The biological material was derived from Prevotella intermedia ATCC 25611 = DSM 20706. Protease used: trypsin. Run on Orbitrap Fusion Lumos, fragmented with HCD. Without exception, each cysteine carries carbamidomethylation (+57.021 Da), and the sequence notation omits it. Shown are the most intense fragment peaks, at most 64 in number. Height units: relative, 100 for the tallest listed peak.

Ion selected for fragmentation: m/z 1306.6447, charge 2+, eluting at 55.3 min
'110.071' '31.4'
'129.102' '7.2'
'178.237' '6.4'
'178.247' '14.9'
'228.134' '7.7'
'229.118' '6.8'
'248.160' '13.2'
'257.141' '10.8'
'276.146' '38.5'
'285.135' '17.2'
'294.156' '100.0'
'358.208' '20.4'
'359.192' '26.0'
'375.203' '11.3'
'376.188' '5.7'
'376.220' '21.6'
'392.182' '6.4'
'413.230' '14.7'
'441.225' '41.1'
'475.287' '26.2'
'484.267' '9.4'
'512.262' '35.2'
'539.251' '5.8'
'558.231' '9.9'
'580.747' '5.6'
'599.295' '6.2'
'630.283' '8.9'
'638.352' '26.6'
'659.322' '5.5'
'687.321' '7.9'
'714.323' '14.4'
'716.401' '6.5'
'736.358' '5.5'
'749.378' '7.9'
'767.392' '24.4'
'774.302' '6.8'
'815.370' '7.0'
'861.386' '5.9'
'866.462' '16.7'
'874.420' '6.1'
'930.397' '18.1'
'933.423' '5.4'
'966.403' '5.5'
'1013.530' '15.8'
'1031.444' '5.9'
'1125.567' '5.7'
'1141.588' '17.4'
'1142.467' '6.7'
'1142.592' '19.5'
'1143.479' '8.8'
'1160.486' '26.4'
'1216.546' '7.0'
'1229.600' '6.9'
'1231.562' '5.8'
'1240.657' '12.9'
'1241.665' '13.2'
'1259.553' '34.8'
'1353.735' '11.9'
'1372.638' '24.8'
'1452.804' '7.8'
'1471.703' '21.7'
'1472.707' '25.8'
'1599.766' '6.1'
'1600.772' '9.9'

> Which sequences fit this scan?
  GVHFASDTDTEVLVQFVEYVQTK, 99%

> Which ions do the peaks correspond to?
- b3, 294.156
- b4, 441.225
- b3-H2O, 276.146
- b5, 512.262
- b12, 1259.553
- imm H, 110.071
- y5, 638.352
- b11, 1160.486
- y4, 475.287
- y3-NH3, 359.192
- b14 isotope, 1472.707
- b13, 1372.638
- y6, 767.392
- b14, 1471.703
- y3, 376.220
- y3-H2O, 358.208
- y9 isotope, 1142.592
- b9, 930.397
- y9, 1141.588
- int. HF, 285.135
- y7, 866.462
- y8, 1013.530
- a4, 413.230
- b7, 714.323
- y2, 248.160
- y10 isotope, 1241.665
- y10, 1240.657
- y11, 1353.735
- int. VQF, 375.203
- int. HF-CO, 257.141
- b15 isotope, 1600.772
- a5, 484.267
- b12++, 630.283
- b11-H2O isotope, 1143.479
- y6-H2O, 749.378
- y12, 1452.804
- int. VQ, 228.134
- a2, 129.102
- b8, 815.370
- int. EV, 229.118
- b11-H2O, 1142.467
- int. VEY, 392.182
- b6, 599.295
- b15, 1599.766
- b10, 1031.444
- int. FVEY, 539.251
- a12, 1231.562
- int. FVE, 376.188
- b11++, 580.747
- b14++, 736.358